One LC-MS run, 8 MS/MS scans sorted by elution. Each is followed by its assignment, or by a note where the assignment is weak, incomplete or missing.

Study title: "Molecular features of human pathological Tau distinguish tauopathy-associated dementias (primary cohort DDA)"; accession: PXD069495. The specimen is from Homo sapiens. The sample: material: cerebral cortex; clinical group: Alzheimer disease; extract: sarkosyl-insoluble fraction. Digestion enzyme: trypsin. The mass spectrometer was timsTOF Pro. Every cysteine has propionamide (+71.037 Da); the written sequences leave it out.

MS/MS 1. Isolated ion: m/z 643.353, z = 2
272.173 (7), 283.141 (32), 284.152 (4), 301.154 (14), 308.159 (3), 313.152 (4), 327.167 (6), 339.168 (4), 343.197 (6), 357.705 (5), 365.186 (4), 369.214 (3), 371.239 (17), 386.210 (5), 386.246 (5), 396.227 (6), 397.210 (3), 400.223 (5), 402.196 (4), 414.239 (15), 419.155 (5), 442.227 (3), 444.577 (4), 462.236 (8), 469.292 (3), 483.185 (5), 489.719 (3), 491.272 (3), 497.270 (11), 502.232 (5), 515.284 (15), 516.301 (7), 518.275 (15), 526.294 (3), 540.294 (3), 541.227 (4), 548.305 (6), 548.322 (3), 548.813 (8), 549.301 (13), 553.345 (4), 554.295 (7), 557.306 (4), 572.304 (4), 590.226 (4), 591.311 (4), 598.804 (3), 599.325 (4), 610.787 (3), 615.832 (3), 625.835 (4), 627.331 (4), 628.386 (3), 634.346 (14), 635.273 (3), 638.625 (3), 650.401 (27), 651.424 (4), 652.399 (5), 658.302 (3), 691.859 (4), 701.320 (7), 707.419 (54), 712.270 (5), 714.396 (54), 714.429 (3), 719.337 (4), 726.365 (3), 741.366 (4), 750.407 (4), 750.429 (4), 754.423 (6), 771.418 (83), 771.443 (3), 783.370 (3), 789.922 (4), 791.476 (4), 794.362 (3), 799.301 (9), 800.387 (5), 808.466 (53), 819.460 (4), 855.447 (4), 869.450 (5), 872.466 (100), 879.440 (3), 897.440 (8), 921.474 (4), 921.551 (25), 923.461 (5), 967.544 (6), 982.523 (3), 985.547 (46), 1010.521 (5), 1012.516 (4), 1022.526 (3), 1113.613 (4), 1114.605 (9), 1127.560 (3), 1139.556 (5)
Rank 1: ATQLTGPVM[+15.9949]PVR (99%)
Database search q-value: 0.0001
Source protein: Large ribosomal subunit protein eL13 (RPL13, P26373)
Precursor neutral mass: 1284.691 Da
Fragment assignments: 872.466: y8; 771.418: y7; 714.396: y6; 707.419: y7-CH4SO; 808.466: y8-CH4SO; 985.547: y9; 283.141: b3-H2O; 650.401: y6-CH4SO; 921.551: y9-CH4SO; 371.239: y3; 414.239: b4; 515.284: b5; 518.275: y4; 634.346: prec-H2O++; 301.154: b3; 497.270: b5-H2O; 897.440: b9-H2O; 554.295: b6-H2O; 548.305: y10-H2O++; 967.544: y9-H2O; 343.197: TQL internal; 396.227: b4-H2O; 357.705: y6++; 386.210: y7++; 572.304: b6; 750.407: b8-H2O; 1012.516: b10; 855.447: y8-NH3; 557.306: y10++; 553.345: y5-CH4SO; 1113.613: y10; 599.325: y11-NH3++; 397.210: b4-NH3; 369.214: LTGP internal

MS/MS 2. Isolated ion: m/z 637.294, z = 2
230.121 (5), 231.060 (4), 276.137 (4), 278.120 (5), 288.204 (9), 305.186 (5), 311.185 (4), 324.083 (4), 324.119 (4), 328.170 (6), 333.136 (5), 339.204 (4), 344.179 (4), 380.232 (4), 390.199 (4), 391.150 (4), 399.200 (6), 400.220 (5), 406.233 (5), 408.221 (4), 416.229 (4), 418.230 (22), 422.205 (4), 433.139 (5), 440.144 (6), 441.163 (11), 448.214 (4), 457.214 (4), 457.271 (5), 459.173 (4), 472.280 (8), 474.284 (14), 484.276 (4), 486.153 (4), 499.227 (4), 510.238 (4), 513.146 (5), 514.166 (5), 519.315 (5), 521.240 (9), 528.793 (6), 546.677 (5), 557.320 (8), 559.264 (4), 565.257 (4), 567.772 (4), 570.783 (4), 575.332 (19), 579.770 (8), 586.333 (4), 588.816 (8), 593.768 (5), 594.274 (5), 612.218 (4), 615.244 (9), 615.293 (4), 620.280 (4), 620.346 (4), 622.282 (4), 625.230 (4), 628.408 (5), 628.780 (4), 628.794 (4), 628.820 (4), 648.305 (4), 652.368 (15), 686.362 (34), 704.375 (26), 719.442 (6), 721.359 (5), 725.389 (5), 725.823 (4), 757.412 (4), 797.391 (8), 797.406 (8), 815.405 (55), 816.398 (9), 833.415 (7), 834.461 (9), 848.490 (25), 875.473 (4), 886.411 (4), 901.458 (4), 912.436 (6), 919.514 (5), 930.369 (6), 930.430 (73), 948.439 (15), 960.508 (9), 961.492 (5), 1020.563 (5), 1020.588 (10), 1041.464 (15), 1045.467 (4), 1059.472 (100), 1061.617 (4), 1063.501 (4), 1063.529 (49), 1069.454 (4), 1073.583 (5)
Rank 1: unidentified
Precursor neutral mass: 1272.573 Da

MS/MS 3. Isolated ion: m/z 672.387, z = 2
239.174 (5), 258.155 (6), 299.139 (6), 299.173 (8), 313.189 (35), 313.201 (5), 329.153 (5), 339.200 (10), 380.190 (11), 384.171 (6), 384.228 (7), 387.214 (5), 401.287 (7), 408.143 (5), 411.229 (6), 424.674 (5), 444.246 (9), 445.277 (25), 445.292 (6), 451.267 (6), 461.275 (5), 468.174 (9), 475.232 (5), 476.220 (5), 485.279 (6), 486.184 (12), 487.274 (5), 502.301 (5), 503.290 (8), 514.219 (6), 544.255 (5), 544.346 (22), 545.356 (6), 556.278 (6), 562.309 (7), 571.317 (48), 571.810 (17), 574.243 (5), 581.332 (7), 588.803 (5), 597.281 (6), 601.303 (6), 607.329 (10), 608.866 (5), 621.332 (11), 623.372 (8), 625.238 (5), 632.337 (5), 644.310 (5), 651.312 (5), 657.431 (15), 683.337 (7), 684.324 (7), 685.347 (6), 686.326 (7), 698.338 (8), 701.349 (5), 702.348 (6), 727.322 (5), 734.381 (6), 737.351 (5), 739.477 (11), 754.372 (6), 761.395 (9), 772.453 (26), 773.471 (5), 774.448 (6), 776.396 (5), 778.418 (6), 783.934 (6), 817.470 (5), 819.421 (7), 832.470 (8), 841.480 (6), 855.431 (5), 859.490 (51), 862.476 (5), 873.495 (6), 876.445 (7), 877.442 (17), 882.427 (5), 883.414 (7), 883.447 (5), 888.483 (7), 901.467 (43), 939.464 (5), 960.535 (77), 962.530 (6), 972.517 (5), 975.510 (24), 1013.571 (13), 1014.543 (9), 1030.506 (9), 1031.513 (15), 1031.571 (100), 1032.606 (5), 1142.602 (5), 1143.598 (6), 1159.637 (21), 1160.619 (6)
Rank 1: LAQATSDLVNAIK (99%)
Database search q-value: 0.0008
Source protein: Talin-1 (TLN1, Q9Y490)
Precursor neutral mass: 1342.759 Da
Fragment assignments: 1031.571: y10; 960.535: y9; 859.490: y8; 571.317: y11-H2O++; 313.189: b3; 772.453: y7; 445.277: y4; 544.346: y5; 1159.637: y11; 571.810: y11-NH3++; 657.431: y6; 1013.571: y10-H2O; 607.329: y12-NH3++; 1014.543: y10-NH3; 299.173: NAI internal; 384.228: b4; 841.480: y8-H2O; 1143.598: y11-NH3 isotope; 485.279: b5; 1142.602: y11-NH3

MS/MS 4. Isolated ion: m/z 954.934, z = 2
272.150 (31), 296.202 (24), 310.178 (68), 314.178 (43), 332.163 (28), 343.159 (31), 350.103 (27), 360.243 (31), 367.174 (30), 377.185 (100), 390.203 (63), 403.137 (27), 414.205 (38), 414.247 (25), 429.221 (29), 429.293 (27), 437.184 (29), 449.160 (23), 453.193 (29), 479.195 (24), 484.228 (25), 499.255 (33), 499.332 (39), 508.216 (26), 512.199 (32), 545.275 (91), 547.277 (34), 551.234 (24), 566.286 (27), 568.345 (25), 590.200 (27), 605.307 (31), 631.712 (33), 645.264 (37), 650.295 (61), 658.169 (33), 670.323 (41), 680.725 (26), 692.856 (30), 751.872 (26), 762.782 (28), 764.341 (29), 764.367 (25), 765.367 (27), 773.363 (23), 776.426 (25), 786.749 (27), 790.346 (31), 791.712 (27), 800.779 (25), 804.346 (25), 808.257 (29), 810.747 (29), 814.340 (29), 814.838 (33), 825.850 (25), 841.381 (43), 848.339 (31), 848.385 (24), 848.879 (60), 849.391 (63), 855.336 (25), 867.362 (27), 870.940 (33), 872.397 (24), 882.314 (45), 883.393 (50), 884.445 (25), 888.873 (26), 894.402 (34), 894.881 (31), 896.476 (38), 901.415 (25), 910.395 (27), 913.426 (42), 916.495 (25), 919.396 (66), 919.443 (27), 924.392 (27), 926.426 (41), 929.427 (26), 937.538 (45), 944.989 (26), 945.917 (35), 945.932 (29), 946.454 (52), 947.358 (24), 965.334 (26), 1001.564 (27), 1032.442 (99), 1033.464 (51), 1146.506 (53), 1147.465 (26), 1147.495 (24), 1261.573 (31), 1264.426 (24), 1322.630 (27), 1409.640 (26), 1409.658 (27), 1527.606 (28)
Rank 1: NVYCVINNQEM[+15.9949]GFYK (99%)
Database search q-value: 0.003
Source protein: Spectrin beta chain, non-erythrocytic 1 (SPTBN1, Q01082)
Precursor neutral mass: 1907.853 Da
Fragment assignments: 377.185: b3; 1032.442: y8; 310.178: y2; 650.295: b5; 1146.506: y9; 790.346: y6; 945.932: prec-H2O++; 508.216: y8-NH3++; 551.234: b4; 848.385: y13++

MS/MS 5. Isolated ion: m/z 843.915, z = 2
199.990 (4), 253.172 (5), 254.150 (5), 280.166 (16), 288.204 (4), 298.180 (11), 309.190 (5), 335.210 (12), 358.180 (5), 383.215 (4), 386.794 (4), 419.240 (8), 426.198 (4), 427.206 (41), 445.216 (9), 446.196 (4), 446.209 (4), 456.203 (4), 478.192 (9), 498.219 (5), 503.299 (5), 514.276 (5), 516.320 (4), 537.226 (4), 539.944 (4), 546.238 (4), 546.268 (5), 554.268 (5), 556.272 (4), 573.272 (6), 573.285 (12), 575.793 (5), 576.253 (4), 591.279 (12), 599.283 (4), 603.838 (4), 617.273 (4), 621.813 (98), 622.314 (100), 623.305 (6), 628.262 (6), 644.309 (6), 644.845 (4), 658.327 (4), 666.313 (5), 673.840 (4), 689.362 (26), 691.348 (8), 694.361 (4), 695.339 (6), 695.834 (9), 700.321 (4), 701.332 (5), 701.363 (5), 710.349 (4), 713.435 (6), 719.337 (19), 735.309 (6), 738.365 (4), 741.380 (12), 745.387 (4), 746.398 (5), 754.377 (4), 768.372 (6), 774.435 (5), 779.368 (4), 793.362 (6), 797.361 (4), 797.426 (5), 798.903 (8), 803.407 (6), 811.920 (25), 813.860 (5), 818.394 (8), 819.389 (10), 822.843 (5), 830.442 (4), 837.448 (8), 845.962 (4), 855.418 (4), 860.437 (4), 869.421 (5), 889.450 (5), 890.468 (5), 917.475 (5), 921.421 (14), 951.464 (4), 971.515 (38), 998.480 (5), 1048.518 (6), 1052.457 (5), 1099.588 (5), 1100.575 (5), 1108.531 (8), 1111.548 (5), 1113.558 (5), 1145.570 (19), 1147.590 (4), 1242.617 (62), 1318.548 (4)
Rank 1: none found
Precursor neutral mass: 1685.815 Da

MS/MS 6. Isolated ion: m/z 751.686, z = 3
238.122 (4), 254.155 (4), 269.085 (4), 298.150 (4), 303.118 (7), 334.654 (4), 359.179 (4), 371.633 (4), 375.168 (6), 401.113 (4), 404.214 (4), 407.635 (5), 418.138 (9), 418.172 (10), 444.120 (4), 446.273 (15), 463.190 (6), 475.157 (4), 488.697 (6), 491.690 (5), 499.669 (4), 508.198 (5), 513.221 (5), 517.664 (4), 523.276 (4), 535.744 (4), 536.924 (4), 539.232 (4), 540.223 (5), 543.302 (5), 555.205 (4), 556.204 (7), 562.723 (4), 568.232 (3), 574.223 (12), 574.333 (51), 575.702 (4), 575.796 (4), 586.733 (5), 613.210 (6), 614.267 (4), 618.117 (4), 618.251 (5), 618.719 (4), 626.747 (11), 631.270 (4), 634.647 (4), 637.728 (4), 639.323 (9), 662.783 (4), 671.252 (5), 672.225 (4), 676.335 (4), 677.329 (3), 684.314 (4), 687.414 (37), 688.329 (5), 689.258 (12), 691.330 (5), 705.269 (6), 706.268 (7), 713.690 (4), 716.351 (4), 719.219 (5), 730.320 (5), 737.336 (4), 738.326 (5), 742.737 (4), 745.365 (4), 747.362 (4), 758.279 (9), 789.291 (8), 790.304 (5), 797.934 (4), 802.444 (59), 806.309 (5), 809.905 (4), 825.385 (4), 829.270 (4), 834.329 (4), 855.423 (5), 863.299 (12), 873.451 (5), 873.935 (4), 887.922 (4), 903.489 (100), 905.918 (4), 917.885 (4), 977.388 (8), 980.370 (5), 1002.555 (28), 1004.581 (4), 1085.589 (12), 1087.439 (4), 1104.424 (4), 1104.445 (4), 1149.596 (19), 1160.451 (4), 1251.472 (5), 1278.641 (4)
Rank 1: GDVCQDCIQM[+15.9949]VTDIQTAVR (99%)
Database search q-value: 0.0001
Source protein: Prosaposin (PSAP, P07602)
Precursor neutral mass: 2252.036 Da
Fragment assignments: 903.489: y8; 802.444: y7; 574.333: y5; 687.414: y6; 1002.555: y9; 1149.596: y10; 446.273: y4; 574.223: b5; 689.258: b6; 1085.589: y10-CH4SO; 863.299: b7; 639.323: y11++; 418.138: CQD internal; 375.168: QM[+15.9949]V internal; 671.252: b6-H2O; 1251.472: b10; 1104.445: b9; 1087.439: b9-NH3; 672.225: b6-NH3

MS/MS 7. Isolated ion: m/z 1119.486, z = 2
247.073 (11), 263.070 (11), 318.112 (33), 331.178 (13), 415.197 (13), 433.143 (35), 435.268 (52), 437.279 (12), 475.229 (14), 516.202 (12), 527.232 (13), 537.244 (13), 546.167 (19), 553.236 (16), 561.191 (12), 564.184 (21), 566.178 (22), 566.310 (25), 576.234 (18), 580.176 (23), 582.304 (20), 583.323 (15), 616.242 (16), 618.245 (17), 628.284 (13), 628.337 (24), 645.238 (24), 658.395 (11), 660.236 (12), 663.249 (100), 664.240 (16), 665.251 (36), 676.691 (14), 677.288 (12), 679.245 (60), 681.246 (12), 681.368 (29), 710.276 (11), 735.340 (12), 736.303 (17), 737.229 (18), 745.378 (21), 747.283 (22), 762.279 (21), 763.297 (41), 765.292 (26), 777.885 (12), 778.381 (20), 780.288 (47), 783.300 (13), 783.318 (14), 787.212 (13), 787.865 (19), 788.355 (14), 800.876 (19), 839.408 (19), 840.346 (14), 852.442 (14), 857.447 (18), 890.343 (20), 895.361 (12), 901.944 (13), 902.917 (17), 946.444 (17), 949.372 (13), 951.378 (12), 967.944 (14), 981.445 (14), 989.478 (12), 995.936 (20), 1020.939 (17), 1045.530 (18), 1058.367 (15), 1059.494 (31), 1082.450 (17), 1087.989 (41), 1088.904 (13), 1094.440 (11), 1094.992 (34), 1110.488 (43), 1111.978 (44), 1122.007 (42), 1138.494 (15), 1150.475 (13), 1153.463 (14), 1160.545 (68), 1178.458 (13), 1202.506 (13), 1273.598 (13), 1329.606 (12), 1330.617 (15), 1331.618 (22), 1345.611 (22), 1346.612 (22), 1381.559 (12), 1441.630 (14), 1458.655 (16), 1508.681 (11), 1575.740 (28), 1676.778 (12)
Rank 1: DMGEMVTQGQ[+0.9840]TDAQYM[+15.9949]FLR (65%); alternatively DMGEMVTQ[+0.9840]GQTDAQYM[+15.9949]FLR (20%); alternatively DMGEMVTQGQTDAQYM[+15.9949]FLR selected as M+1 (10%)
Source protein: Spectrin beta chain, non-erythrocytic 1 (SPTBN1, Q01082)
Precursor neutral mass: 2236.957 Da
Fragment assignments, assuming the first: 663.249: b6; 1160.545: y9; 435.268: y3; 1110.488: prec-H2O++; 433.143: b4; 318.112: MGE internal; 1059.494: y8; 1575.740: y13; 645.238: b6-H2O; 1346.612: y11; 564.184: b5; 745.378: y5; 582.304: y4; 546.167: b5-H2O; 788.355: y13++; 967.944: y16++; 949.372: b9; 247.073: b2

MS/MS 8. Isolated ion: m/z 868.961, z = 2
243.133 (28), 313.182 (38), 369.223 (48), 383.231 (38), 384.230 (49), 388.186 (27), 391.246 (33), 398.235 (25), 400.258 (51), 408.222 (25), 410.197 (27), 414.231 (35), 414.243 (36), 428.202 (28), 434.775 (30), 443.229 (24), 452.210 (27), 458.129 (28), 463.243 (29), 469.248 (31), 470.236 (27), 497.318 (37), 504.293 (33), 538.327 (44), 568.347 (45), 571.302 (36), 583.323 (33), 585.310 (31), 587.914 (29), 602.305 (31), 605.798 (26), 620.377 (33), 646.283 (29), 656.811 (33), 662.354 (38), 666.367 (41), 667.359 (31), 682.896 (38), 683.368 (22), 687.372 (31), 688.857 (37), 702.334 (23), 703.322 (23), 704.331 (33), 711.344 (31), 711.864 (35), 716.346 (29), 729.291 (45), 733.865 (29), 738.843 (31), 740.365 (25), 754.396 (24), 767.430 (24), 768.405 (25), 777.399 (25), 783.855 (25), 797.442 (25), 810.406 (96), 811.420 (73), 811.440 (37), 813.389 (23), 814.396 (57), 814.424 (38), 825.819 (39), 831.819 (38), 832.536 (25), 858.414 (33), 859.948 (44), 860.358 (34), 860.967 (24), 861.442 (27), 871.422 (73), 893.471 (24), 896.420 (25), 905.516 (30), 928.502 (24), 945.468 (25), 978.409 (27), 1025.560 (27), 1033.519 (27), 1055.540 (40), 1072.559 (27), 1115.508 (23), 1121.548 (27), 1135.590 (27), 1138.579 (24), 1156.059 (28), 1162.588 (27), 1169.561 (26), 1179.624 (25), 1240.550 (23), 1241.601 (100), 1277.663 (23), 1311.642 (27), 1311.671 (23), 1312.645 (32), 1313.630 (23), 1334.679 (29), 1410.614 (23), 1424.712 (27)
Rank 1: GGVVIAADMLGSYGSLAR (50%); alternatively something else (50%)
Precursor neutral mass: 1735.907 Da
Fragment assignments: 810.406: y8; 568.347: b7; 859.948: prec-H2O++; 666.367: y6; 814.424: b9; 313.182: b4; 497.318: b6; 1312.645: y13 isotope; 1311.642: y13; 1424.712: y14; 1169.561: y11; 683.368: b8